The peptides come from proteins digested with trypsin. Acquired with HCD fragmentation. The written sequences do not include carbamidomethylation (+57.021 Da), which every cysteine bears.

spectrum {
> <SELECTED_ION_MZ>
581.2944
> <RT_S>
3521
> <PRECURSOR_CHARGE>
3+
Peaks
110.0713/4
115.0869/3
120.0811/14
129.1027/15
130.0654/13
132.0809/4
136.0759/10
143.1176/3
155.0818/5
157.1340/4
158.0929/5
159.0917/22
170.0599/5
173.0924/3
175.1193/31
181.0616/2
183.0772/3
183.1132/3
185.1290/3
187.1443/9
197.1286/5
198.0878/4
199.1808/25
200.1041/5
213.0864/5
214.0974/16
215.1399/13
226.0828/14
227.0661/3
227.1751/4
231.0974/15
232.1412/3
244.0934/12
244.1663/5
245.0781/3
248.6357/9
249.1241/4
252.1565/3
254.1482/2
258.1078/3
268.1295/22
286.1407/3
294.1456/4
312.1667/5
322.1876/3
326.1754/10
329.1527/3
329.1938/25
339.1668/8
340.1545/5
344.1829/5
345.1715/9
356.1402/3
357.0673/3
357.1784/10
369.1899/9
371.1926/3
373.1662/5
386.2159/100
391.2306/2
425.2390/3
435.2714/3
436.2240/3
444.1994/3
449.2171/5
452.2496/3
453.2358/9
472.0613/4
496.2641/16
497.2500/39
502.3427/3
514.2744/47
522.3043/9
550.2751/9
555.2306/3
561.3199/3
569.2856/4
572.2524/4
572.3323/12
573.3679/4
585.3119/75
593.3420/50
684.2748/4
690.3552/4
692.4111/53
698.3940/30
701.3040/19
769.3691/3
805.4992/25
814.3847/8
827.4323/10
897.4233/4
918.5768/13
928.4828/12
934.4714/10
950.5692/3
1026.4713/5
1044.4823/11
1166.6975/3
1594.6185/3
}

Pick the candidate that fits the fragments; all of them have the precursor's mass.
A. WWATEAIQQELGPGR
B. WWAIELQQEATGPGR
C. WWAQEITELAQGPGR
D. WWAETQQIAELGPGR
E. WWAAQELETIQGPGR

C: WWAQEITELAQGPGR. Counting the matched b and y ions gives 6 for A, 6 for B, 15 for C, 7 for D and 7 for E.

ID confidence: high
Annotated peaks: 175.12: y1 +R, 232.14: y2 +G, 329.19: y3 +P, 386.22: y4 +G, 514.27: y5 +Q, 585.31: y6 +A, 698.39: y7 +L, 827.43: y8 +E, 928.48: y9 +T, 373.17: b2 +WW, 444.20: b3 +A, 572.25: b4 +Q, 701.30: b5 +E, 814.38: b6 +I, 1044.48: b8 +TE, 158.09: y1-NH3, 312.17: y3-NH3, 369.19: y4-NH3, 497.25: y5-NH3, 249.12: y5-NH3++, 555.23: b4-NH3, 684.27: b5-NH3, 897.42: b7-H2O, 1026.47: b8-H2O, 345.17: a2, 155.08: int. GP, 157.13: int. LA-CO, 185.13: int. LA, 187.14: int. IT-CO, 197.13: int. IT-H2O, 200.10: int. AQ, 213.09: int. TE-H2O, 215.14: int. IT, 231.10: int. TE, 258.11: int. QE, 344.18: int. EIT, 371.19: int. QEI, 159.09: W immonium